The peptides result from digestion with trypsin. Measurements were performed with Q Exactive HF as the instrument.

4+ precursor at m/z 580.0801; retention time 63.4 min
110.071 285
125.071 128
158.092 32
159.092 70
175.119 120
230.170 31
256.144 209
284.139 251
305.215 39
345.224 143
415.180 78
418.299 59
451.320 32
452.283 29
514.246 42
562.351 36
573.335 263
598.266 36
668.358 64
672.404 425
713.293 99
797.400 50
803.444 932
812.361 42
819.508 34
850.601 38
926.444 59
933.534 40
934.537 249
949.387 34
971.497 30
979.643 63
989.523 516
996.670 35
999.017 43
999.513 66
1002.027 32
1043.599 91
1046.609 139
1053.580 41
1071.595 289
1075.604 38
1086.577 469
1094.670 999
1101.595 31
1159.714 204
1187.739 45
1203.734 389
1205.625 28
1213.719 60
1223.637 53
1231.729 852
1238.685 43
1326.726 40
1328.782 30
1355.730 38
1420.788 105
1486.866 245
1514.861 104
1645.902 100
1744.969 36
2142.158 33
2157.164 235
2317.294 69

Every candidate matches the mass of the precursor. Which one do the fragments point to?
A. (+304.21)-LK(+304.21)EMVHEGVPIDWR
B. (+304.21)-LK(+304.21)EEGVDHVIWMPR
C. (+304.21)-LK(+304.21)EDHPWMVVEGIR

The peptide is (+304.21)-LK(+304.21)EDHPWMVVEGIR (C).

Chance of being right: 0.99
Marked peaks:
- 175.119: y1
- 345.224: y3
- 573.335: y5
- 672.404: y6
- 803.444: y7
- 989.523: y8
- 1086.577: y9
- 1223.637: y10
- 418.299: b1
- 850.601: b2
- 979.643: b3
- 1094.670: b4
- 1231.729: b5
- 1328.782: b6
- 1514.861: b7
- 1645.902: b8
- 1744.969: b9
- 158.092: y1-NH3
- 1205.625: y10-H2O
- 1213.719: b5-H2O
- 1203.734: a5
- 1486.866: a7
- 2317.294: prec
- 256.144: internal PW-CO
- 284.139: internal PW
- 415.180: internal PWM
- 514.246: internal PWMV
- 562.351: internal K(+304.21)E
- 110.071: Imm-H
- 159.092: Imm-W
- 305.215: intact tag